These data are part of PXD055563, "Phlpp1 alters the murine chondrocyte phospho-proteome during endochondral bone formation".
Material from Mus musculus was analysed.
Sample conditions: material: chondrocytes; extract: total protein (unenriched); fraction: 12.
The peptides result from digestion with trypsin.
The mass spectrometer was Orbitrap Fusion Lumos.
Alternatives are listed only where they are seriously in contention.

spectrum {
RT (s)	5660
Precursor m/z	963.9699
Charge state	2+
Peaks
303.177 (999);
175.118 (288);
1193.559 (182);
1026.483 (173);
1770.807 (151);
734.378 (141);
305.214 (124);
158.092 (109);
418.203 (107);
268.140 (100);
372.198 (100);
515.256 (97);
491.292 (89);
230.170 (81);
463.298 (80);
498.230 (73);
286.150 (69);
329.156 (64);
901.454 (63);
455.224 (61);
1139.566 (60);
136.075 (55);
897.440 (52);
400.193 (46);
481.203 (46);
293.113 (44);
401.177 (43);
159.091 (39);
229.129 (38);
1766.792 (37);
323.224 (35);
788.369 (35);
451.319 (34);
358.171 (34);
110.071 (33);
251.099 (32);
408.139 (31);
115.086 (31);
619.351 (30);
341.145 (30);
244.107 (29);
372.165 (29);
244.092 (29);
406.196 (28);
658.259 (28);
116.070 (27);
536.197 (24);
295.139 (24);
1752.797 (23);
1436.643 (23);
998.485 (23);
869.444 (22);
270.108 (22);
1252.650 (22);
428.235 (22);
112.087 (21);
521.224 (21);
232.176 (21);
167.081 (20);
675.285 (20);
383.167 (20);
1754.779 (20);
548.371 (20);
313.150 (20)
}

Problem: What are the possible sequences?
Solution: (+304.21)-WQDYELLC(+57.02)PN(+0.98)GAR
Posterior probability: 99%

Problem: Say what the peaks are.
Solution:
mz,ion
112.087,imm(R-17)
136.075,imm(Y)
158.092,y1-17
159.091,imm(W)
175.118,y1
229.129,y2-17
244.092,internal QD
270.108,internal PN(+0.98)G
286.150,y3-17
293.113,internal YE
303.177,y3
305.214,cleaved tag
341.145,internal PN(+0.98)GA
400.193,y4-18
401.177,y4-17
406.196,internal YEL
408.139,internal DYE
418.203,y4
463.298,a1
491.292,b1
498.230,y5-17
515.256,y5
521.224,internal DYEL
536.197,internal QDYE
619.351,b2
658.259,y6-17
675.285,y6
734.378,b3
788.369,y7
869.444,a4
897.440,b4
901.454,y8
998.485,a5
1026.483,b5
1139.566,b6
1193.559,y10
1252.650,b7
1436.643,y12

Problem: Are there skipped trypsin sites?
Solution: None.

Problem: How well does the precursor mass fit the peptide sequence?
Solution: The mass error is -0.7 ppm, as the calculated m/z is 963.9706.

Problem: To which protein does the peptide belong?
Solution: Melanotransferrin (Meltf, Q9R0R1), residues 596 to 608.

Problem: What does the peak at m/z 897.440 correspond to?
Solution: m/z 897.440 is identified as b4, representing the first 4 residues (WQDY), charge 1+.